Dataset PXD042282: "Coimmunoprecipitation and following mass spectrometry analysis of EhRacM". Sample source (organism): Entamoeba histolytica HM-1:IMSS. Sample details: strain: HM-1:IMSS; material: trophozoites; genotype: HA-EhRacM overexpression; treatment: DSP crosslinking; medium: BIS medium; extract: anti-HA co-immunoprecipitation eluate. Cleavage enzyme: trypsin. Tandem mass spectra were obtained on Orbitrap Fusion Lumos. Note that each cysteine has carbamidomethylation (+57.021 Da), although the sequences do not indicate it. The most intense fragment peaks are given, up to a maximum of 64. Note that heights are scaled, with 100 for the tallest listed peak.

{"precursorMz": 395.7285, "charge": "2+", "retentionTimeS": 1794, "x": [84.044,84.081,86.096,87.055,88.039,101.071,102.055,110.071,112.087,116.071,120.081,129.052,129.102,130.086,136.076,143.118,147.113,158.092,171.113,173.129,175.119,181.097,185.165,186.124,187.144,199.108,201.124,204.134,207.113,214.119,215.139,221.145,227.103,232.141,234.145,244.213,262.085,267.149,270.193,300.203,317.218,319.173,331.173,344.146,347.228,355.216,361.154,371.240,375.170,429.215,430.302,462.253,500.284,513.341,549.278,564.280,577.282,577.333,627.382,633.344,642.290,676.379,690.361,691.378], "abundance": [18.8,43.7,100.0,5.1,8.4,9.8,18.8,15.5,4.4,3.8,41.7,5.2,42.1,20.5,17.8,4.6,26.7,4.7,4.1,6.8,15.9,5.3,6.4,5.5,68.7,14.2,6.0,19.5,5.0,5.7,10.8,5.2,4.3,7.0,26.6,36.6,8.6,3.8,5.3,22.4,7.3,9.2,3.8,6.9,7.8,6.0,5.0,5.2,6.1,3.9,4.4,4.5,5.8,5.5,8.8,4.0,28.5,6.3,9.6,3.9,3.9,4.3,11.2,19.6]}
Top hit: VNM[Oxidation]IIGK
Confidence in the match: very high, 99%
Other contenders: none
Modifications: oxidation on M3; Formula: C34H63N9O10S; Mass error: +0.7 ppm; Cleavages seen: 6 of 6; Protein: Short chain dehydrogenase family protein (EHI_158310, C4M2F0); Position in protein: 75-81; Residues the ladder does not order: none
Ion assignments: Imm-K-NH3 = 84.081, Imm-L/I = 86.096, Imm-N = 87.055, y1-H2O = 129.102, y1-NH3 = 130.086, y1 = 147.113, a2 = 186.124, y2 = 204.134, b2 = 214.119, y3 = 317.218, b3 = 361.154, internal-NM[Oxidation]I = 375.170, y4 = 430.302, y5-CH4SO = 513.341, y5 = 577.333, y6-CH4SO = 627.382, y6 = 691.378